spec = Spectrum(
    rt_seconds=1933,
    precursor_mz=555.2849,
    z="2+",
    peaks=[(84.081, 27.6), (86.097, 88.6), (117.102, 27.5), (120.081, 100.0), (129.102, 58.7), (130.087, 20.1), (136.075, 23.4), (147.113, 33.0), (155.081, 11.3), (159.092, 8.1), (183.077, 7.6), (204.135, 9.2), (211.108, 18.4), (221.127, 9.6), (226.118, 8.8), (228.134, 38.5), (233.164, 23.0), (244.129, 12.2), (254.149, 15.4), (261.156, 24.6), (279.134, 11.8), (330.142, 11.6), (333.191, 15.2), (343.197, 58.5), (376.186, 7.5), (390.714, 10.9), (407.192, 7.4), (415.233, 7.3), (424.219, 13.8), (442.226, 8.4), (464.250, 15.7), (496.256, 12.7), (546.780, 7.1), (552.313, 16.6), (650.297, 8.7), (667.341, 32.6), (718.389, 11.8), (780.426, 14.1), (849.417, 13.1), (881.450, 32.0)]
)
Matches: {"[-17.0265]-QAFLDKYNK": 0.99}
Molecular formula: C52H76N12O15; Error: -0.1 ppm; Bonds covered: 7 of 8; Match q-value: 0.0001; Organism: Psylliodes chrysocephalus
Peak annotations: 147.113: y1, 261.156: y2, 424.219: y3, 552.313: y4, 667.341: y5, 780.426: y6, 390.714: y6++, 464.250: y7++, 183.077: b2, 330.142: b3, 849.417: b7, 129.102: y1-H2O, 130.087: y1-NH3, 244.129: y2-NH3, 407.192: y3-NH3, 155.081: a2, 376.186: int. FLD, 84.081: K-NH3 immonium, 86.097: L/I immonium, 120.081: F immonium, 136.075: Y immonium

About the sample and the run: Source organism: Psylliodes chrysocephalus. The sample: material: whole body, adult females (pool of 4). Digestion: trypsin. The spectra come from Q Exactive, and fragmentation was by HCD.